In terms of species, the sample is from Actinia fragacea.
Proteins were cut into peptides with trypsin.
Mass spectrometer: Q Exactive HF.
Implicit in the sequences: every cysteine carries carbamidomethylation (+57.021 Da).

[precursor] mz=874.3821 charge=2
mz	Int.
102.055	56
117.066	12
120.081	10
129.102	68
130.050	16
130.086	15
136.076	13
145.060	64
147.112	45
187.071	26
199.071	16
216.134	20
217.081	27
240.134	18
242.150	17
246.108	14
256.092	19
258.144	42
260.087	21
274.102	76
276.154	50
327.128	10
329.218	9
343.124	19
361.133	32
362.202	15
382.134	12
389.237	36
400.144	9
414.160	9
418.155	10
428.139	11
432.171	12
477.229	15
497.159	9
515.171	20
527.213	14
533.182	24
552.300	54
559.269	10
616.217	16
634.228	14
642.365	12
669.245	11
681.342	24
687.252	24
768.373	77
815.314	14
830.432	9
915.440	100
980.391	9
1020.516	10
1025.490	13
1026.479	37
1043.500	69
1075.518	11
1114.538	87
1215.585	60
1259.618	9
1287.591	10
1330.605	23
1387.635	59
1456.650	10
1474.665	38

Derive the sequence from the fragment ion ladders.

Precursor m/z 874.3821 at 2+ works out to 1746.750 Da neutral mass.

y series from the C-terminal end, starting value H2O + H+ (19.018):
y1 147.112: +128.094 = K
y2 276.154: +129.042 = E
y3 389.237: +113.083 = L/I
y4 552.300: +163.063 = Y
y5 681.342: +129.042 = E
y6 768.373: +87.031 = S
y7 915.440: +147.067 = F
y8 1043.500: +128.060 = Q
y9 1114.538: +71.038 = A
y10 1215.585: +101.047 = T
y11 1330.605: +115.020 = D
y12 1387.635: +57.030 = G
y13 1474.665: +87.030 = S
Step from the final y ion to the whole peptide (MH+): 273.09 = maybe S + W; order not shown

b series, N-terminal end first, starting from the mass of a proton (1.007):
b2 145.060: +144.053 = maybe G + S; order not shown
b3 274.102: +129.042 = E
b4 361.133: +87.031 = S
b5 418.155: +57.022 = G
b6 533.182: +115.027 = D
b7 634.228: +101.046 = T
b(n) 980.391: +346.163 = a gap that this step does not resolve

What the steps support is {144.053}ESGDTAQFSEYLEK; they leave the rest open. L = Leu or Ile.

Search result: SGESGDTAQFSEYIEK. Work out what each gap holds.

Gap 144.053 -> SG (144.053)
Its calculated mass is 1746.758 Da, and the precursor gives 1746.750.

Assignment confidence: very strong
Peak annotations:
* 147.112 = y1+
* 276.154 = y2+
* 389.237 = y3+
* 552.300 = y4+
* 681.342 = y5+
* 768.373 = y6+
* 915.440 = y7+
* 1043.500 = y8+
* 1114.538 = y9+
* 1215.585 = y10+
* 1330.605 = y11+
* 1387.635 = y12+
* 1474.665 = y13+
* 145.060 = b2+
* 274.102 = b3+
* 361.133 = b4+
* 418.155 = b5+
* 533.182 = b6+
* 634.228 = b7+
* 980.391 = b10+
* 129.102 = y1-H2O+
* 130.086 = y1-NH3+
* 258.144 = y2-H2O+
* 1025.490 = y8-H2O+
* 1026.479 = y8-NH3+
* 1456.650 = y13-H2O+
* 256.092 = b3-H2O+
* 343.124 = b4-H2O+
* 400.144 = b5-H2O+
* 515.171 = b6-H2O+
* 616.217 = b7-H2O+
* 687.252 = b8-H2O+
* 815.314 = b9-H2O+
* 117.066 = a2+
* 246.108 = a3+
* 187.071 = internal GE
* 199.071 = internal ES-H2O
* 217.081 = internal ES
* 260.087 = internal SGD
* 527.213 = internal FSEY
* 102.055 = imm. E
* 120.081 = imm. F
* 136.076 = imm. Y